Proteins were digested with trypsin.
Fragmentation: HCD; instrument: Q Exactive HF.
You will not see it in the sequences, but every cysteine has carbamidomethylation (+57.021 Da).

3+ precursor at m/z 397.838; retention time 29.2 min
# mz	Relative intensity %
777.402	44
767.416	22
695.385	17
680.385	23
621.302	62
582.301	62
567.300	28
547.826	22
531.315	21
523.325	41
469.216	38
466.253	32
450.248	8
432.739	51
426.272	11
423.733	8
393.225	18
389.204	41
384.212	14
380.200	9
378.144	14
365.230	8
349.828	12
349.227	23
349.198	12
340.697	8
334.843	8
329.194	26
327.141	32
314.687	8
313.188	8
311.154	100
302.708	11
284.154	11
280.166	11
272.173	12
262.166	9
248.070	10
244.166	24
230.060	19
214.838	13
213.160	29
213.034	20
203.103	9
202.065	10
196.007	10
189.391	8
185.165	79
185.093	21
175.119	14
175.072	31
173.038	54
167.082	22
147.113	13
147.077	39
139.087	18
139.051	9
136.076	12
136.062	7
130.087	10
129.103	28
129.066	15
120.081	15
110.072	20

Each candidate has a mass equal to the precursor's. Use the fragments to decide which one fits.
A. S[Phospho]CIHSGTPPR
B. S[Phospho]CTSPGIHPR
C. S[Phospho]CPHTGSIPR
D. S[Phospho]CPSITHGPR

S[Phospho]CPSITHGPR (D).

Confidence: near certain
Fragment annotation: 432.74 [y8^2] | 466.25 [y4] | 567.30 [y5] | 329.19 [y3] | 680.39 [y6] | 767.42 [y7] | 110.07 [imm(H)] | 230.06 [b2-98] | 384.21 [y7^2] | 175.12 [y1] | 272.17 [y2] | 284.15 [y5^2] | 423.73 [y8-18^2] | 340.70 [y6^2]